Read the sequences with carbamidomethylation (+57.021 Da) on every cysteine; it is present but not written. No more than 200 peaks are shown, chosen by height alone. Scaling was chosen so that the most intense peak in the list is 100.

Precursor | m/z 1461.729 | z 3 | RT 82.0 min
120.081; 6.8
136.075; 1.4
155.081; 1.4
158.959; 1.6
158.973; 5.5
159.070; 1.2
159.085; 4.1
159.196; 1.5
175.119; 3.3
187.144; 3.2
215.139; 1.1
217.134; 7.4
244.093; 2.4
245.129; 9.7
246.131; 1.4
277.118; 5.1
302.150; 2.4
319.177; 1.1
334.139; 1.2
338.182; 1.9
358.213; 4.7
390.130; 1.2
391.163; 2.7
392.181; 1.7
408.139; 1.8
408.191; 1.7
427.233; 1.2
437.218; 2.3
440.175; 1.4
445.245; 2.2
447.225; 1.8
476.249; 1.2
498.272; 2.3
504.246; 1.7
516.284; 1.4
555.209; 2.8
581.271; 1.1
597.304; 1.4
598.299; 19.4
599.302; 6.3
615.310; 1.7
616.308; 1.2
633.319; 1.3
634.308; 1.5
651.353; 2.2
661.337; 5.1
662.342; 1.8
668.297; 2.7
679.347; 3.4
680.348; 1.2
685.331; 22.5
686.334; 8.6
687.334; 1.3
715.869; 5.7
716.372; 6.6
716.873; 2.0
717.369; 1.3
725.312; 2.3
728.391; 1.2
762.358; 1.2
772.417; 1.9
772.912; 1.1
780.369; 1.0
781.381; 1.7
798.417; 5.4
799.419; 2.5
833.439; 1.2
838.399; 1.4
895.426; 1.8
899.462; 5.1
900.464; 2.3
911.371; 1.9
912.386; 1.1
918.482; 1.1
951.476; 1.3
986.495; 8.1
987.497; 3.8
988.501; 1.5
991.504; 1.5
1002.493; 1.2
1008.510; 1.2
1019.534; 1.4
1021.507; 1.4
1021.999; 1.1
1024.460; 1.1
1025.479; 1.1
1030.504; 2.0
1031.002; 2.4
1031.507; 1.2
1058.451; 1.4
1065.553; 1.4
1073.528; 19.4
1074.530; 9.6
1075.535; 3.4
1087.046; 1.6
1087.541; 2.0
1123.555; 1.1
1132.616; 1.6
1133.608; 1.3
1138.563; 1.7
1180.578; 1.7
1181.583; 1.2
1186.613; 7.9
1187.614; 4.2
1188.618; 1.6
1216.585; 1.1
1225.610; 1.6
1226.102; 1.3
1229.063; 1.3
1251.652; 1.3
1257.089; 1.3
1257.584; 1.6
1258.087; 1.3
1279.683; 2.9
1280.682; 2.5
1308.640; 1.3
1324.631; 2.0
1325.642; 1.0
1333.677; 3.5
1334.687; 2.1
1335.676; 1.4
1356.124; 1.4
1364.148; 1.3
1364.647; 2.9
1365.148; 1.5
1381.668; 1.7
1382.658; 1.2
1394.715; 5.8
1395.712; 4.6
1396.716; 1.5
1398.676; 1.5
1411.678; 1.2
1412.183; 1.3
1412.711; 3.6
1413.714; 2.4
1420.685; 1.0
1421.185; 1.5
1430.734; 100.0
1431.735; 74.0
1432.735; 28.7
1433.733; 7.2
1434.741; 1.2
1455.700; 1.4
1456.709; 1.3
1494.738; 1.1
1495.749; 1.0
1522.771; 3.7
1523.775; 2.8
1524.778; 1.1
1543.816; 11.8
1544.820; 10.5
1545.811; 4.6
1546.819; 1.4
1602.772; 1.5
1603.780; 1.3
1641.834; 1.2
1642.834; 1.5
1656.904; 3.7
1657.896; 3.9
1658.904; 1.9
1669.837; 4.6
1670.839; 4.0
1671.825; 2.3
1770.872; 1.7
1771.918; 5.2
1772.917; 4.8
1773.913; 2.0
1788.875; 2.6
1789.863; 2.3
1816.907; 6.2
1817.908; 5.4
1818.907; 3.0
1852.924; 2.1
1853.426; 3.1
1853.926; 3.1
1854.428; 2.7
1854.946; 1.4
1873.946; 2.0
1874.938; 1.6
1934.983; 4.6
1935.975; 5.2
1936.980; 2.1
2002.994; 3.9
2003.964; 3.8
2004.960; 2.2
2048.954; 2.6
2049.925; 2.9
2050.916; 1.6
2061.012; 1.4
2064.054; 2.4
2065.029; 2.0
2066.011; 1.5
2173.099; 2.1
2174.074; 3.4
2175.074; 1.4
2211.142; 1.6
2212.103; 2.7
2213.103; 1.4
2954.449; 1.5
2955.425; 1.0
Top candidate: TLGPFYPSRLFDQFFGEGLFEYDLLPFLSSTISPYYR (prob. 0.99)
Modified residues: none | Formula: C213H296N44O57 | Monoisotopic mass: 4382.1616 Da | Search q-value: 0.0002 | Residues the ladder does not order: T1-L2, G3-F5, P7-R9, P34-Y35
Peaks accounted for:
F immonium	120.081
Y immonium	136.075
int GP	155.081
y1	175.119
a2	187.144
b2	215.139
int PF-28	217.134
int DQ	244.093
int PF	245.129
int PF iso1	246.131
int FE	277.118
int GPF	302.150
int FGE	334.139
y2	338.182
int LPF	358.213
int EYD-18	390.130
int FDQ	391.163
int YDL	392.181
int EYD	408.139
int PFY	408.191
int PFLS	445.245
int EGLF	447.225
b5-18	498.272
int LFDQ	504.246
b5	516.284
int FEYD	555.209
y4-17	581.271
y4	598.299
y4 iso1	599.302
a6	651.353
b6-18	661.337
b6-18 iso1	662.342
y5-17	668.297
b6	679.347
b6 iso1	680.348
y5	685.331
y5 iso1	686.334
y5 iso2	687.334
y12(2+)	715.869
int PSRLFD	716.372
y13(2+)	772.417
y13(2+) iso1	772.912
y6-17	781.381
y6	798.417
y6 iso1	799.419
y7	899.462
y7 iso1	900.464
y8	986.495
y8 iso1	987.497
y8 iso2	988.501
b9	1019.534
b18-18(2+)	1021.507
b18(2+)	1030.504
b18(2+) iso1	1031.002
b18(2+) iso2	1031.507
y9	1073.528
y9 iso1	1074.530
y9 iso2	1075.535
b19(2+)	1087.046
b19(2+) iso1	1087.541
b10	1132.616
y10	1186.613
y10 iso1	1187.614
y10 iso2	1188.618
b21-17(2+)	1216.585
b11	1279.683
b11 iso1	1280.682
y11	1333.677
y11 iso1	1334.687
b23(2+)	1364.148
b23(2+) iso1	1364.647
b23(2+) iso2	1365.148
b12	1394.715
b12 iso1	1395.712
b12 iso2	1396.716
b24-18(2+)	1411.678
b24-18(2+) iso1	1412.183
y12-18	1412.711
y12-18 iso1	1413.714
b24(2+)	1420.685
b24(2+) iso1	1421.185
y12	1430.734
y12 iso1	1431.735
y12 iso2	1432.735
y12 iso3	1433.733
b13	1522.771
b13 iso1	1523.775
b13 iso2	1524.778
y13	1543.816
y13 iso1	1544.820
y13 iso2	1545.811
y13 iso3	1546.819
y14	1656.904
y14 iso1	1657.896
y14 iso2	1658.904
b14	1669.837
b14 iso1	1670.839
y15	1771.918
y15 iso1	1772.917
y15 iso2	1773.913
b15	1816.907
b15 iso1	1817.908
b15 iso2	1818.907
y31(2+)	1852.924
y31(2+) iso1	1853.426
y31(2+) iso2	1853.926
y31(2+) iso3	1854.428
b16	1873.946
b16 iso1	1874.938
y16	1934.983
y16 iso1	1935.975
y16 iso2	1936.980
b17	2002.994
y17	2064.054
b19	2173.099

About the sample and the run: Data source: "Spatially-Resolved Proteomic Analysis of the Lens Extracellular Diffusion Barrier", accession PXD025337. The origin of the sample is Bos taurus. Conditions of this sample: material: lens cortex (laser capture microdissected). Protein cleavage by trypsin. Setup: Q Exactive Plus, HCD.